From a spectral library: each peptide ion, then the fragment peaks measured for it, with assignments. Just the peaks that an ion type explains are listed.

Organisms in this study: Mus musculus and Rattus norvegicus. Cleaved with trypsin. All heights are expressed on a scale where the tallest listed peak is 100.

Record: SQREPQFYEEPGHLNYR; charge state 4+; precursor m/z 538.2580
• MZ=101.071|INT=14 immonium Q
• MZ=102.055|INT=17 immonium E
• MZ=110.071|INT=22 immonium H
• MZ=120.081|INT=70 immonium F
• MZ=136.075|INT=84 immonium Y
• MZ=175.119|INT=24 y1
• MZ=216.097|INT=13 b2
• MZ=226.118|INT=8 int(PQ)
• MZ=231.097|INT=8 int(EE-CO)
• MZ=241.081|INT=8 int(EE-H2O)
• MZ=251.123|INT=9 b4^2
• MZ=259.091|INT=9 int(EE)
• MZ=265.118|INT=18 int(YE-CO)
• MZ=283.143|INT=26 int(FY-CO)
• MZ=286.150|INT=7 y7^3
• MZ=293.112|INT=28 int(YE)
• MZ=299.651|INT=15 b5^2
• MZ=311.138|INT=14 int(FY)
• MZ=351.687|INT=24 y5^2
• MZ=355.164|INT=13 int(EPQ)
• MZ=363.679|INT=16 b6^2
• MZ=372.197|INT=8 b3
• MZ=380.198|INT=14 y6^2
• MZ=422.155|INT=8 int(YEE)
• MZ=428.724|INT=100 y7^2
• MZ=437.211|INT=8 b7^2
• MZ=452.223|INT=21 y3
• MZ=473.243|INT=12 a4
• MZ=484.238|INT=42 y8-H2O^2
• MZ=501.240|INT=34 b4
• MZ=511.259|INT=12 int(QREP)
• MZ=548.758|INT=19 y9-H2O^2
• MZ=557.765|INT=14 y9^2
• MZ=565.307|INT=32 y4
• MZ=598.291|INT=9 b5
• MZ=639.295|INT=22 y10^2
• MZ=698.357|INT=11 a6
• MZ=702.367|INT=14 y5
• MZ=712.831|INT=9 y11^2
• MZ=726.350|INT=36 b6
• MZ=759.389|INT=20 y6
• MZ=839.407|INT=7 y7-NH3
• MZ=845.421|INT=8 a7
• MZ=856.438|INT=98 y7
• MZ=873.424|INT=14 b7
• MZ=985.479|INT=16 y8
• MZ=1114.529|INT=12 y9
Reliability: 0.99

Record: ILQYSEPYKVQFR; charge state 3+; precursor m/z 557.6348
• MZ=101.071|INT=26 immonium Q
• MZ=102.055|INT=18 immonium E
• MZ=120.081|INT=22 immonium F
• MZ=136.075|INT=37 immonium Y
• MZ=175.119|INT=29 y1
• MZ=199.070|INT=12 int(SE-H2O)
• MZ=199.180|INT=83 a2
• MZ=217.081|INT=11 int(SE)
• MZ=227.174|INT=22 b2
• MZ=233.128|INT=12 int(PY-CO)
• MZ=242.149|INT=24 int(LQ)
• MZ=261.123|INT=8 int(PY)
• MZ=450.245|INT=17 y3
• MZ=469.265|INT=54 y7^2
• MZ=524.777|INT=10 y8-H2O^2
• MZ=549.311|INT=25 y4
• MZ=577.301|INT=13 y9^2
• MZ=658.832|INT=40 y10^2
• MZ=677.406|INT=16 y5
• MZ=713.860|INT=33 y11-H2O^2
• MZ=714.351|INT=71 y11-NH3^2
• MZ=722.860|INT=17 y11^2
• MZ=779.405|INT=12 y12^2
• MZ=779.904|INT=15 y12^2 iso1
• MZ=840.463|INT=12 y6
• MZ=937.522|INT=100 y7
• MZ=1066.573|INT=12 y8
• MZ=1153.585|INT=23 y9
• MZ=1316.662|INT=11 y10
Reliability: 0.99

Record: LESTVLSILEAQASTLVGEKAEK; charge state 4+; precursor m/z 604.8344
• MZ=101.071|INT=24 immonium Q
• MZ=102.055|INT=20 immonium E
• MZ=129.102|INT=20 y1-H2O
• MZ=130.086|INT=12 y1-NH3
• MZ=147.112|INT=25 y1
• MZ=173.128|INT=32 int(TV-CO)
• MZ=185.164|INT=10 int(VL-CO)
• MZ=199.180|INT=14 int(IL-CO)
• MZ=200.102|INT=46 int(AQ)
• MZ=201.123|INT=29 int(TV)
• MZ=213.160|INT=11 int(VL)
• MZ=215.139|INT=74 a2
• MZ=227.175|INT=10 int(IL)
• MZ=243.133|INT=100 b2
• MZ=271.139|INT=16 int(AQA)
• MZ=296.196|INT=13 int(TVL-H2O)
• MZ=311.134|INT=32 int(EAQ-H2O)
• MZ=314.168|INT=12 int(LEA)
• MZ=314.207|INT=15 int(TVL)
• MZ=329.145|INT=15 int(EAQ)
• MZ=347.192|INT=17 y3
• MZ=413.203|INT=10 b4-H2O
• MZ=475.287|INT=27 y4
• MZ=502.287|INT=11 a5
• MZ=512.271|INT=31 b5-H2O
• MZ=530.280|INT=25 b5
• MZ=566.811|INT=33 y11^2
• MZ=621.834|INT=20 y12-H2O^2
• MZ=622.331|INT=35 y12-NH3^2
• MZ=625.350|INT=10 b6-H2O
• MZ=630.839|INT=19 y12^2
• MZ=661.349|INT=95 y6
• MZ=666.360|INT=68 y13^2
• MZ=712.385|INT=48 b7-H2O
• MZ=721.877|INT=25 y14-H2O^2
• MZ=730.397|INT=15 b7
• MZ=730.879|INT=65 y14^2
• MZ=760.418|INT=69 y7
• MZ=787.422|INT=65 y15^2
• MZ=825.469|INT=15 b8-H2O
• MZ=873.500|INT=31 y8
• MZ=887.476|INT=13 y17^2
• MZ=974.554|INT=30 y9
• MZ=1061.582|INT=65 y10
• MZ=1132.617|INT=64 y11
• MZ=1260.677|INT=13 y12
• MZ=1331.703|INT=15 y13
Reliability: 0.99

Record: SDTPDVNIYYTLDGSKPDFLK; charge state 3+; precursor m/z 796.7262
• MZ=120.081|INT=13 immonium F
• MZ=129.102|INT=40 y1-H2O
• MZ=130.086|INT=19 y1-NH3
• MZ=136.075|INT=76 immonium Y
• MZ=147.113|INT=36 y1
• MZ=175.071|INT=38 a2
• MZ=185.092|INT=19 int(PD-CO)
• MZ=200.139|INT=20 int(NI-CO)
• MZ=203.066|INT=100 b2
• MZ=213.086|INT=77 int(PD)
• MZ=214.118|INT=14 int(VN)
• MZ=217.082|INT=11 int(DT)
• MZ=228.134|INT=20 int(NI)
• MZ=260.196|INT=12 y2
• MZ=296.124|INT=17 int(DTP-H2O)
• MZ=304.112|INT=34 b3
• MZ=312.155|INT=28 int(PDV)
• MZ=314.133|INT=10 int(DTP)
• MZ=329.144|INT=20 int(DVN)
• MZ=360.153|INT=11 int(PDF)
• MZ=391.197|INT=20 int(NIY)
• MZ=407.263|INT=22 y3
• MZ=410.172|INT=11 int(YYT-H2O)
• MZ=426.197|INT=58 int(PDVN)
• MZ=428.181|INT=9 int(YYT)
• MZ=442.229|INT=10 int(DVNI)
• MZ=446.251|INT=16 y8^2
• MZ=539.280|INT=47 int(PDVNI)
• MZ=610.828|INT=11 y11^2
• MZ=611.330|INT=12 y11^2 iso1
• MZ=619.341|INT=76 y5
• MZ=692.358|INT=14 y12^2
• MZ=695.683|INT=20 y18^3
• MZ=696.016|INT=29 y18^3 iso1
• MZ=702.342|INT=20 int(PDVNIY)
• MZ=747.449|INT=9 y6
• MZ=765.377|INT=9 y13-NH3^2
• MZ=773.892|INT=46 y13^2
• MZ=824.375|INT=13 b8-H2O
• MZ=830.434|INT=13 y14^2
• MZ=834.472|INT=11 y7
• MZ=887.453|INT=19 y15^2
• MZ=891.490|INT=57 y8
• MZ=936.990|INT=15 y16^2
• MZ=994.494|INT=13 y17^2
• MZ=1006.516|INT=63 y9
• MZ=1043.024|INT=33 y18^2
• MZ=1119.608|INT=31 y10
• MZ=1220.650|INT=51 y11
• MZ=1383.717|INT=47 y12
• MZ=1546.779|INT=46 y13
Reliability: 0.99

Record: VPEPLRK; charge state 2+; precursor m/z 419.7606
• MZ=102.055|INT=4 immonium E
• MZ=112.087|INT=2 immonium R-NH3
• MZ=129.102|INT=25 y1-H2O
• MZ=130.086|INT=5 y1-NH3
• MZ=147.112|INT=7 y1
• MZ=169.133|INT=10 a2
• MZ=197.128|INT=11 b2
• MZ=199.107|INT=29 int(PE-CO)
• MZ=227.102|INT=42 int(PE)
• MZ=257.180|INT=6 y4^2
• MZ=303.213|INT=2 y2
• MZ=312.694|INT=6 y5-H2O^2
• MZ=326.170|INT=4 b3
• MZ=367.241|INT=2 int(PLR)
• MZ=370.225|INT=85 y6^2
• MZ=496.321|INT=2 y4-NH3
• MZ=513.349|INT=100 y4
• MZ=514.359|INT=13 y4 iso1
• MZ=624.377|INT=3 y5-H2O
• MZ=642.391|INT=26 y5
• MZ=739.445|INT=27 y6
Reliability: 0.98